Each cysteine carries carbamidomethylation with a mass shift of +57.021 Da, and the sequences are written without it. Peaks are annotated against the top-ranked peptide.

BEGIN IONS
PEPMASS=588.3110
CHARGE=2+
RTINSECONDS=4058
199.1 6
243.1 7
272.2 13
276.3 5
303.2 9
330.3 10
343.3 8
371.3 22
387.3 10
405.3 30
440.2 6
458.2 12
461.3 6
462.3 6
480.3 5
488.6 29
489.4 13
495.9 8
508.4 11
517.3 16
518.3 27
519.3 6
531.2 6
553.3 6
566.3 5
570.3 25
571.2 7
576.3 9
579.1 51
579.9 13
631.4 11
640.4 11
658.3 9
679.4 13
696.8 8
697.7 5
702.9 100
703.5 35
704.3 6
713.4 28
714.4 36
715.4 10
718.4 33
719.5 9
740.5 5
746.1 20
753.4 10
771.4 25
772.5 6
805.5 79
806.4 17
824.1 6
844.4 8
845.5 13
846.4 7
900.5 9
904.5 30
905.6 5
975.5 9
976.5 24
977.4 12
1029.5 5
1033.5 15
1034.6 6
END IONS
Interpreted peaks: 276.3 y2, 405.3 y3, 518.3 y4, 631.4 y5, 718.4 y6, 805.5 y7, 904.5 y8, 1033.5 y9, 272.2 b3, 371.3 b4, 458.2 b5, 658.3 b7, 771.4 b8, 900.5 b9, 1029.5 b10, 387.3 y3-H2O, 440.2 b5-H2O, 640.4 b7-H2O, 753.4 b8-H2O, 343.3 a4, 517.3 y9++ or a6, 579.1 p-H2O++, 519.3 y4 isotope, 719.5 y6 isotope, 772.5 b8 isotope, 806.4 y7 isotope, 905.6 y8 isotope, 1034.6 y9 isotope
Candidate sequences:
  AAEVSSILEEK | 0.99
Mods: none | Chemical formula: C50H86N12O20 | Theoretical neutral mass: 1174.6081 Da | Share of listed intensity explained: 48% | Cleavages seen: 9 of 10 | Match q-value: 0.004 | Measured neutral mass: 1174.607 Da

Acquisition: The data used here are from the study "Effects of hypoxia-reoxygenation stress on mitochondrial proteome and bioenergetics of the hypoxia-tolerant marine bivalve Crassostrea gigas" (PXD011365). Source organism: Magallana gigas. Sample details: material: gill mitochondria; extract: phosphoprotein-enriched mitochondrial proteins. Digest: trypsin. Fragmentation | CID. Fragment m/z values are accurate only to about 0.5.